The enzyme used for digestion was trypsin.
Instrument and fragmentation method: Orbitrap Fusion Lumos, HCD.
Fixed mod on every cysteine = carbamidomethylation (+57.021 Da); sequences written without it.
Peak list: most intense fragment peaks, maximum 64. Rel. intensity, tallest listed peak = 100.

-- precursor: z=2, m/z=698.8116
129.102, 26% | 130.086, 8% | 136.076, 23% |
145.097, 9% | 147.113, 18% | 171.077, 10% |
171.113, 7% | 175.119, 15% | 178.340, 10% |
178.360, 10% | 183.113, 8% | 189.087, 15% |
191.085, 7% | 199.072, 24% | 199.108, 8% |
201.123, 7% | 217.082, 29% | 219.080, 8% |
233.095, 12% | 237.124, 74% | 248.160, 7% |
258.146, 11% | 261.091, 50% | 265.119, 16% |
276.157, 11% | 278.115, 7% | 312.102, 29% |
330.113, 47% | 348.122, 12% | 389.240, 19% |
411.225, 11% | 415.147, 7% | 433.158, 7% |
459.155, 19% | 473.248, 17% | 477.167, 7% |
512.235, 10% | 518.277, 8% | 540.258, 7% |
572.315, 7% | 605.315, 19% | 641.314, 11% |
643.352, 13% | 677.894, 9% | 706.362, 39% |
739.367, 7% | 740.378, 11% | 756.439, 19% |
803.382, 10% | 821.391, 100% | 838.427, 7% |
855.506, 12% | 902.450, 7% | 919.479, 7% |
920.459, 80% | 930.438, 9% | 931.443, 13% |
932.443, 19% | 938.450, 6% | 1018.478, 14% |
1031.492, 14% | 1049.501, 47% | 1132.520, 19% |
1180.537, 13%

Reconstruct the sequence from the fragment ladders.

In neutral form, the 2+ precursor at m/z 698.8116 has a mass of 1395.609 Da.

y ions in order from the C-terminus, measured from water plus a proton (19.018):
y1 147.113: +128.095 = K
y2 276.157: +129.044 = E
y3 389.240: +113.083 = L/I
y5 605.315: +216.075 = a gap that may be D + T, or E + S (this step gives no order)
y6 706.362: +101.047 = T
y7 821.391: +115.029 = D
y8 920.459: +99.068 = V
y9 1049.501: +129.042 = E
y10 1180.537: +131.036 = M
Going from the last y ion to the whole peptide (MH+): 216.08 = a gap that may be D + T, or E + S (this step gives no order)

Reading the b ions from the N-terminus, with a proton (1.007) as the start:
b2 217.082: +216.075 = a gap that may be D + T, or E + S (this step gives no order)
b3 348.122: +131.040 = M
b4 477.167: +129.045 = E

These steps get as far as [216.075]MEVDT[216.075]LEK, leaving the gaps open. Leu and Ile weigh the same, so both are written L.

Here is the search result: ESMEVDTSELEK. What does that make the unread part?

216.075 Da is ES, whose residues add up to 216.075.
216.075 Da is SE, whose residues add up to 216.075.
Whole peptide: calculated 1395.608 Da, measured 1395.609.

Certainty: secure
Peak labels: y(1) (147.113) | y(2) (276.157) | y(3) (389.240) | y(5) (605.315) | y(6) (706.362) | y(7) (821.391) | y(8) (920.459) | y(9) (1049.501) | y(10) (1180.537) | b(2) (217.082) | b(3) (348.122) | b(4) (477.167) | y(1)-H2O (129.102) | y(1)-NH3 (130.086) | y(2)-H2O (258.146) | y(7)-H2O (803.382) | y(8)-H2O (902.450) | y(9)-H2O (1031.492) | b(2)-H2O (199.072) | b(3)-H2O (330.113) | b(4)-H2O (459.155) | a(2) (189.087) | SM-CO internal (191.085) | SM internal (219.080) | ME-CO internal (233.095) | ME internal (261.091) | DTSE internal (433.158)